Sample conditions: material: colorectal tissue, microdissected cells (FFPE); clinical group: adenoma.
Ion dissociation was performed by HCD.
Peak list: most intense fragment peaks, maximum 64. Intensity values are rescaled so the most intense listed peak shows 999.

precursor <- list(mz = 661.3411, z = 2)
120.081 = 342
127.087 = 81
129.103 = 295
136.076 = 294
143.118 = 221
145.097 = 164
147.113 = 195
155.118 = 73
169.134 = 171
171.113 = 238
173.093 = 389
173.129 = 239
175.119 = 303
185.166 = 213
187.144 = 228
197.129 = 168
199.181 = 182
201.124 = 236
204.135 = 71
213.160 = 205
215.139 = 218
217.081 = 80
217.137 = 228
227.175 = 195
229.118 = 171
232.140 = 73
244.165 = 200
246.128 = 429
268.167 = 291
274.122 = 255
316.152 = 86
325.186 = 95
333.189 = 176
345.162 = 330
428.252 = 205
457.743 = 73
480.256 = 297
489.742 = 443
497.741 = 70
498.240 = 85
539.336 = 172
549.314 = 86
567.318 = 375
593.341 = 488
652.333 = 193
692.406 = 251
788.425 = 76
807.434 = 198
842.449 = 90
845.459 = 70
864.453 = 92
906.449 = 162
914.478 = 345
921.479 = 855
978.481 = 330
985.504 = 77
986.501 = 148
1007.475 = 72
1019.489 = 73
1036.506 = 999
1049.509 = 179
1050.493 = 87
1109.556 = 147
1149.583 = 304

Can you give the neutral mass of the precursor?
(m/z − 1.00728) × 2 = 1320.668 Da.

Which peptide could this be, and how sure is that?
ATLDGGDVLFTGR [99%]

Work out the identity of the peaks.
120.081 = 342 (immonium F)
127.087 = 81 (none)
129.103 = 295 (none)
136.076 = 294 (none)
143.118 = 221 (none)
145.097 = 164 (a2)
147.113 = 195 (none)
155.118 = 73 (none)
169.134 = 171 (none)
171.113 = 238 (none)
173.093 = 389 (b2)
173.129 = 239 (none)
175.119 = 303 (y1)
185.166 = 213 (none)
187.144 = 228 (none)
197.129 = 168 (none)
199.181 = 182 (none)
201.124 = 236 (none)
204.135 = 71 (none)
213.160 = 205 (none)
215.139 = 218 (none)
217.081 = 80 (none)
217.137 = 228 (none)
227.175 = 195 (none)
229.118 = 171 (none)
232.140 = 73 (y2)
244.165 = 200 (none)
246.128 = 429 (none)
268.167 = 291 (b3-H2O)
274.122 = 255 (none)
316.152 = 86 (none)
325.186 = 95 (none)
333.189 = 176 (y3)
345.162 = 330 (none)
428.252 = 205 (none)
457.743 = 73 (none)
480.256 = 297 (y4)
489.742 = 443 (none)
497.741 = 70 (none)
498.240 = 85 (none)
539.336 = 172 (none)
549.314 = 86 (none)
567.318 = 375 (none)
593.341 = 488 (y5)
652.333 = 193 (precursor-H2O(2+))
692.406 = 251 (y6)
788.425 = 76 (none)
807.434 = 198 (y7)
842.449 = 90 (none)
845.459 = 70 (none)
864.453 = 92 (y8)
906.449 = 162 (none)
914.478 = 345 (none)
921.479 = 855 (y9)
978.481 = 330 (none)
985.504 = 77 (none)
986.501 = 148 (none)
1007.475 = 72 (none)
1019.489 = 73 (y10-NH3)
1036.506 = 999 (y10)
1049.509 = 179 (none)
1050.493 = 87 (none)
1109.556 = 147 (none)
1149.583 = 304 (y11)

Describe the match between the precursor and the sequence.
The error is +0.2 ppm, given a calculated m/z of 661.3410.

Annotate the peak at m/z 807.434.
m/z 807.434: y7, the last 7 residues (DVLFTGR), charge 1+.